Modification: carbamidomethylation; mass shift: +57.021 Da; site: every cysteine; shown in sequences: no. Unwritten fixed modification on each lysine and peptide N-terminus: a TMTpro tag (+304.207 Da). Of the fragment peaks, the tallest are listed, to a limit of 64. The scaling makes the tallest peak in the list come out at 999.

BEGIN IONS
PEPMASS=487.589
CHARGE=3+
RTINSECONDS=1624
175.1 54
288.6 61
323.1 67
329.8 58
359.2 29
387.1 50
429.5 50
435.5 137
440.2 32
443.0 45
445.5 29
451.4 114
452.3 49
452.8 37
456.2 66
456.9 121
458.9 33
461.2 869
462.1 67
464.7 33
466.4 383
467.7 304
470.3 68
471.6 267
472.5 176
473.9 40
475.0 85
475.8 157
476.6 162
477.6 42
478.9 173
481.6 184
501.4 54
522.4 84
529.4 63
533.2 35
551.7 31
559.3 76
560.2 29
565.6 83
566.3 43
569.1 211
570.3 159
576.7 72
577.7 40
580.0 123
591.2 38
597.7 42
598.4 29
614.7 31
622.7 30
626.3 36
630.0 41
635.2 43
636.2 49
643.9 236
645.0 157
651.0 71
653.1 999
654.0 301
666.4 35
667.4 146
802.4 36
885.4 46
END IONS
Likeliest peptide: RDMQWHQR
Reliability: highly likely, 95%
Molecular formula: C56[13C]7H98N20[15N]2O16S | Monoisotopic mass: 1459.7427 Da | Bond coverage: 6 of 7 | Protein match: Beta-crystallin B2 (Crybb2, P62696) | Position in protein: 191-198 | Taxon: Mus musculus | Measured neutral mass: 1459.745 Da | Specificity: one end was not made by the enzyme
Marked peaks:
175.1 → y1+
440.2 → y3+
461.2 → b1+
462.1 → b1+ isotope
481.6 → p-H2O+++
559.3 → b2-NH3+
560.2 → b2-NH3+ isotope
580.0 → b6++
626.3 → y4+
643.9 → b7++
885.4 → y6+

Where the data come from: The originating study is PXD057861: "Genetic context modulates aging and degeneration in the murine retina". The sample was taken from Mus musculus. The sample: material: retina; mixed conditions: nine mouse strains at 4, 12 and 18 months, both sexes, plus pooled carrier channel. Cleavage enzyme: trypsin. Acquired on Orbitrap Eclipse with CID. MS2 resolution: low (0.5 m/z tolerance).